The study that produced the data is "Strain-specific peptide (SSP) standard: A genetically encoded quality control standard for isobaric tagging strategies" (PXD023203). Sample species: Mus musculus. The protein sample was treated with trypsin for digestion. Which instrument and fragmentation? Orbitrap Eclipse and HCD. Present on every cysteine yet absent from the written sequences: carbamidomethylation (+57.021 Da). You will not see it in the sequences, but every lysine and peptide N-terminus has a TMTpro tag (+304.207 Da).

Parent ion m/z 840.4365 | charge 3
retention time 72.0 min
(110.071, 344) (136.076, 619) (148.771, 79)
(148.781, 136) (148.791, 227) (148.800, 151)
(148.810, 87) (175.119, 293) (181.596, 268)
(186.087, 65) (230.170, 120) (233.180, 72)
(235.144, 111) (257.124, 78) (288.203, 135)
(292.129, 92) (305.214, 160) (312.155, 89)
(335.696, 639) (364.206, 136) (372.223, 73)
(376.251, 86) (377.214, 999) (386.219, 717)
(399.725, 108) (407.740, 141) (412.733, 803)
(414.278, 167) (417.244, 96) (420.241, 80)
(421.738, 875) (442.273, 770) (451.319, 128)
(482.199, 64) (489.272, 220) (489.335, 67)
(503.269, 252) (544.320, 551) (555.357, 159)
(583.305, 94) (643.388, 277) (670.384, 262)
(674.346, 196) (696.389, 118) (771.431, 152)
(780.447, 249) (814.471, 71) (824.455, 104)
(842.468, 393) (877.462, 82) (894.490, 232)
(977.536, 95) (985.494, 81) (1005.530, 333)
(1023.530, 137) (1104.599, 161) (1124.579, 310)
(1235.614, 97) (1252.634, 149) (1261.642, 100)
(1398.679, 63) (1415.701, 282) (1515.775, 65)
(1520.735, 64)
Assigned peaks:
immonium H: 110.071
immonium Y: 136.076
y1: 175.119
int GQ: 186.087
int GQA: 257.124
y2: 288.203
int YQ: 292.129
cleaved tag: 305.214
b3^2: 335.696
b4-H2O^2: 377.214
b4^2: 386.219
b5-H2O^2: 412.733
a1: 414.278
b5^2: 421.738
b1: 442.273
int TENH: 482.199
b6^2: 503.269
y5: 544.320
b2: 555.357
y6: 643.388
b3: 670.384
b4: 771.431
y7: 780.447
a5: 814.471
b5-H2O: 824.455
b5: 842.468
y8-NH3: 877.462
y8: 894.490
a6: 977.536
b6: 1005.530
y9: 1023.530
b7: 1104.599
y10: 1124.579
y11-NH3: 1235.614
y11: 1252.634
y12-NH3: 1398.679
y12: 1415.701
Candidate: HIDTAYVYQTENHVGQAIR (confidence 99%)
Mods: only the fixed ones
Explained intensity: 78%
Backbone bonds with an ion: 16 of 18
Species: Mus musculus
Precursor neutral mass: 2518.288 Da
Probable second peptide in the scan: DYIPVDQEELR/2 at m/z 840.94, with y3 417.244, b2 583.305, y5 674.346, b3 696.389, y8 985.494, y10 1261.642